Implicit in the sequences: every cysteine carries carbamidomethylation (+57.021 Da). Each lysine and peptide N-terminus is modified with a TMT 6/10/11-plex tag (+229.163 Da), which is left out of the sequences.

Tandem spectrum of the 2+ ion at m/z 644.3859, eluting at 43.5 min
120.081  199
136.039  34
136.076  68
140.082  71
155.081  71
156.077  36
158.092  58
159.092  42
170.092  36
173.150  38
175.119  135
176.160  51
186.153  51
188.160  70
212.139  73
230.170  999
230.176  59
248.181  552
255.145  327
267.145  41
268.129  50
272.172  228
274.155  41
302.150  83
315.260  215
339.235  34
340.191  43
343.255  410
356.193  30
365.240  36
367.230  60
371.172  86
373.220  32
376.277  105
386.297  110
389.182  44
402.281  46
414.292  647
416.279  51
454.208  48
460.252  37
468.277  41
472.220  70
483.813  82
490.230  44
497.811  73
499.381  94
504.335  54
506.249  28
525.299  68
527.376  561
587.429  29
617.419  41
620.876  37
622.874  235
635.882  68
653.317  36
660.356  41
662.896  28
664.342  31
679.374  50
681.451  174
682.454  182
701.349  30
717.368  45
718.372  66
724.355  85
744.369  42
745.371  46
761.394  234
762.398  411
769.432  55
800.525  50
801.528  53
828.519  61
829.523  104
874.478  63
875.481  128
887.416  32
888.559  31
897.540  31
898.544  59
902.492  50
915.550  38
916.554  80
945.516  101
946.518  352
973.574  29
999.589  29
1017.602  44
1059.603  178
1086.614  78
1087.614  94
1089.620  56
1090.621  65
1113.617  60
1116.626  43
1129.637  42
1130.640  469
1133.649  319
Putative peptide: LALPGFSTPR (prob. 99%)
Modifications: only the fixed ones; Calculated mass: 1286.7550 Da; Matched intensity: 45%; Order not fixed by the main ion series: none
Peaks accounted for:
- immonium F, 120.081
- y1-NH3, 158.092
- y1, 175.119
- intact tag, 230.170
- y2-NH3, 255.145
- y2, 272.172
- PGF internal, 302.150
- a1, 315.260
- b1, 343.255
- y3-NH3, 356.193
- y3, 373.220
- a2, 386.297
- PGFS internal, 389.182
- b2, 414.292
- y4, 460.252
- PGFST internal, 490.230
- a3, 499.381
- b3, 527.376
- y6, 664.342
- b5, 681.451
- y7-NH3, 744.369
- y7, 761.394
- a6, 800.525
- b6, 828.519
- y8, 874.478
- b7-H2O, 897.540
- b7, 915.550
- y9, 945.516

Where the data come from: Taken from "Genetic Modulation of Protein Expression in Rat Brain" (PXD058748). The biological material was derived from Rattus norvegicus. Conditions of this sample: material: whole brain. Proteins were digested with trypsin. Fragment spectra were generated by HCD and measured on Orbitrap Fusion.